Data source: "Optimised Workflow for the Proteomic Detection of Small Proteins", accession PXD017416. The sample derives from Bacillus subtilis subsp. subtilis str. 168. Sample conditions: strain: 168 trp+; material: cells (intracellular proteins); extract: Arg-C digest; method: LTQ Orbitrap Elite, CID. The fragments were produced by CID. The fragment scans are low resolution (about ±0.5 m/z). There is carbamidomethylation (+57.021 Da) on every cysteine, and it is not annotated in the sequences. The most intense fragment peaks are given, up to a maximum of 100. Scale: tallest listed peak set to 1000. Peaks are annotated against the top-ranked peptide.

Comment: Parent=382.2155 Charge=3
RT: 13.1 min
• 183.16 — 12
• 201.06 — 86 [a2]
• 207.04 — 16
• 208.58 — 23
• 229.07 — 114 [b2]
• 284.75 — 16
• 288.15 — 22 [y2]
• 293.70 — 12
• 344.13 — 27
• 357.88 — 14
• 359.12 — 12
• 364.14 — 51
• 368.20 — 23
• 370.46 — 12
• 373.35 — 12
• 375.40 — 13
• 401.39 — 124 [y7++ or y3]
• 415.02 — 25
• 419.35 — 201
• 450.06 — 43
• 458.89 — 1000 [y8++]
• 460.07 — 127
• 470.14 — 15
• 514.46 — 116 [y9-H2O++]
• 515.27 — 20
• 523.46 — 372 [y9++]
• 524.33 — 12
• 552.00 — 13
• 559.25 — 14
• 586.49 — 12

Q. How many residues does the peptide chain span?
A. The peptide has 10 residues.

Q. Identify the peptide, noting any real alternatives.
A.
  VEDSKQGIIR (prob. 99%)

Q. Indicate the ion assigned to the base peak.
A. m/z 458.89 is identified as y8++, representing the last 8 residues (DSKQGIIR), charge 2+.

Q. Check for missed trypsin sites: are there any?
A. The missed-cleavage count is 1, with no cut after K5.